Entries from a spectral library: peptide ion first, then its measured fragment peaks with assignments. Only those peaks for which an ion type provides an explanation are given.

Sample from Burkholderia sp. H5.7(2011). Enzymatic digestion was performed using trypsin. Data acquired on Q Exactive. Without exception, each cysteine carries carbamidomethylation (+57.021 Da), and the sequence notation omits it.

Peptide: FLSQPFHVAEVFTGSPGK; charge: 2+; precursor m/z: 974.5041
147.113 14 y1;
204.134 21 y2;
216.099 6 int(SQ);
233.164 26 a2;
261.159 31 b2;
283.177 9 y3-H2O;
300.156 3 int(VAE);
301.186 100 y3;
330.180 5 b3-H2O;
348.191 5 b3;
382.187 5 int(PFH);
388.219 12 y4;
445.238 11 y5;
458.240 3 b4-H2O;
476.250 3 b4;
481.253 4 int(PFHV);
546.286 11 y6;
681.334 3 int(PFHVAE);
693.350 12 y7;
736.871 5 y14++;
792.405 17 y15-NH3++;
857.421 5 b7;
921.472 3 y9;
956.501 9 b8;
965.990 14 parent-NH3++;
992.496 19 y10;
1073.556 5 y11-H2O;
1091.552 9 y11;
1156.564 4 b10;
1228.627 5 y12;
1255.652 5 b11;
1472.740 11 y14;
1630.765 9 b15-NH3
ID confidence: 0.99